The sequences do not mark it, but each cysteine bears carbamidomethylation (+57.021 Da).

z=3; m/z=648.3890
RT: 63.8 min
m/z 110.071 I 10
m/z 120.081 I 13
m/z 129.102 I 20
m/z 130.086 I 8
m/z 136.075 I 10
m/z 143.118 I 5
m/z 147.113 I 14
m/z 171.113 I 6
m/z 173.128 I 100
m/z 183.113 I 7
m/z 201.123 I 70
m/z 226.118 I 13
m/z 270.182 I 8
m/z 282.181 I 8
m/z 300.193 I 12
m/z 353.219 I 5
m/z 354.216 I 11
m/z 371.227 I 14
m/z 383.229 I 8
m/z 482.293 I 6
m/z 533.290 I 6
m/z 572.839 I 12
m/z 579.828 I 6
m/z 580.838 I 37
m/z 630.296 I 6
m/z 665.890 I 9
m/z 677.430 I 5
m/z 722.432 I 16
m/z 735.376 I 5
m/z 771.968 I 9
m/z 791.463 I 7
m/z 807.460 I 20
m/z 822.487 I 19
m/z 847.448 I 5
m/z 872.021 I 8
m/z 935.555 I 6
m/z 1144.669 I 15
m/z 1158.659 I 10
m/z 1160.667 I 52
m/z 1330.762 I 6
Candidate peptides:
1) SLVTVLGIPQKP(ox)IITGYK | fair
Fragment matches: 129.102 = y1-H2O, 130.086 = y1-NH3, 136.075 = imm. Y, 143.118 = internal LG-CO, 147.113 = y1, 171.113 = internal LG, 173.128 = a2, 183.113 = b2-H2O, 201.123 = b2, 226.118 = internal PQ, 270.182 = internal VLG, 282.181 = b3-H2O, 300.193 = b3, 354.216 = internal PQK, 371.227 = internal TVLG, 383.229 = b4-H2O, 482.293 = b5-H2O, 580.838 = y10^2+, 665.890 = y12^2+, 722.432 = y13^2+, 771.968 = y14^2+, 807.460 = y7, 822.487 = y15^2+, 872.021 = y16^2+, 935.555 = y8, 1160.667 = y10, 1330.762 = y12

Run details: Organisms in this study: Homo sapiens and Mus musculus. Sample details: strain: C57BL/6; material: cerebellum; genotype: Sacs knockout; extract: whole tissue lysate (8 M urea); method: Orbitrap Exploris 480. Proteins were digested with trypsin. The data were collected using HCD fragmentation.